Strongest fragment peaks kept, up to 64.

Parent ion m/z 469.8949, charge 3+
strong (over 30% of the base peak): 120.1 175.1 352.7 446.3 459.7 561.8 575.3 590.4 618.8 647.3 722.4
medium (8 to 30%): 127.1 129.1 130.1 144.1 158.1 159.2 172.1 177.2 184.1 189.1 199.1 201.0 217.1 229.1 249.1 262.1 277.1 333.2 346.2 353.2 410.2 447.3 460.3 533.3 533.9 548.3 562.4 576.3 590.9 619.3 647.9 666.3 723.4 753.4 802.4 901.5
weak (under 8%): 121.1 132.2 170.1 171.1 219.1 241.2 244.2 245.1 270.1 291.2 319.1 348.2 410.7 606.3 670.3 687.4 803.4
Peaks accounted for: 175.1 y1+ +R | 548.3 y4+ +PFE | 410.2 y6++ +DR | 459.7 y7++ +V | 533.3 y8++ +F | 561.8 y9++ +G | 590.4 y10++ +G | 618.8 y11++ +G | 647.3 y12++ +G | 172.1 b3+ +GGG | 229.1 b4+ +G | 352.7 b9++ | 158.1 y1-NH3+ | 687.4 y5-NH3+ | 802.4 y6-NH3+ | 144.1 a3+ | 120.1 immonium F | 803.4 y6-NH3+ iso1
Candidate: GGGGGGFVDRPFER (confidence 99%)
Modifications: none
Molecular formula: C61H90N20O19
Monoisotopic mass: 1406.6691 Da
Precursor mass error: -4.4 ppm
Backbone bonds with an ion: 10 of 13
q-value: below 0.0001
Source protein: Uncharacterized protein (AB1Y20_008353, A0AB34IQU1)
Neutral mass: 1406.663 Da

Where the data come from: Taxonomy: Prymnesium parvum. Recorded for this sample: strain: 12B1; material: lyophilized cell pellet; extract: tryptic peptides (urea/SDS lysate). The protease used was trypsin. Which instrument and fragmentation? Orbitrap Fusion and HCD. Fragment tolerance: 0.5 m/z.